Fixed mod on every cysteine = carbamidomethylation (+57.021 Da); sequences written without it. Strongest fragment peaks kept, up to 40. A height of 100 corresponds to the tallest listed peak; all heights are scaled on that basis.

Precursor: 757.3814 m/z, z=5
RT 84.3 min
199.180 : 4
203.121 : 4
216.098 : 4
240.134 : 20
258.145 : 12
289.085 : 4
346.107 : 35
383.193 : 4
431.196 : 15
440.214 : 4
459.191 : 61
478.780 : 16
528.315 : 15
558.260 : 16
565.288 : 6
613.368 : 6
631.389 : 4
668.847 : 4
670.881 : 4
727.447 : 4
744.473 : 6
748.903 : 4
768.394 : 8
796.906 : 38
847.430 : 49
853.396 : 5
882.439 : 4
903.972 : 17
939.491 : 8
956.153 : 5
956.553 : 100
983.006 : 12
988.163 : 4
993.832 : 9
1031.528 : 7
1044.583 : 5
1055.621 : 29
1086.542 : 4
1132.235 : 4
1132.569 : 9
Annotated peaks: 727.447: y6 | 1086.542: y9 | 668.847: y11^2 | 768.394: y14^2 | 796.906: y15^2 | 847.430: y16^2 | 565.288: y16^3 | 903.972: y17^2 | 939.491: y18^2 | 983.006: y19^2 | 993.832: y28^3 | 1031.528: y29^3 | 1132.235: y32^3 | 258.145: b3 | 853.396: b16^2 | 240.134: b3-H2O | 216.098: TGG internal | 1132.569: y32^3 isotope
Top candidate: ASVMSSQLNSLTHFSDISALTGGAAHLDEDQNPIKK - highly likely
Elemental formula: C161H260N46O57S
Theoretical neutral mass: 3781.8581 Da
Precursor mass error: +3.3 ppm
Share of listed intensity explained: 39%
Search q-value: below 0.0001
From protein: Neuroguidin (Ngdn, G3HDG3)
Position in protein: 262-297
Protein's organism: Cricetulus griseus
Order taken from the database: A1-V3, S5-Q7, N9-D16, G23-A25, H26-L27, D28-D30, Q31-K36

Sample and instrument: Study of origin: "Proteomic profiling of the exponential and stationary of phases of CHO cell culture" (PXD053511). The material is from Cricetulus griseus. A non-antibody-producing CHO-K1GS cell line was grown in shake flasks to compare the proteome of exponential and stationary growth phases. Cells were harvested at 96 h (exponential, n = 4 flasks) and at 168 h (stationary, n = 4 flasks) after seeding. The protease used was trypsin. The instrument was Orbitrap Eclipse, and the fragmentation method was HCD.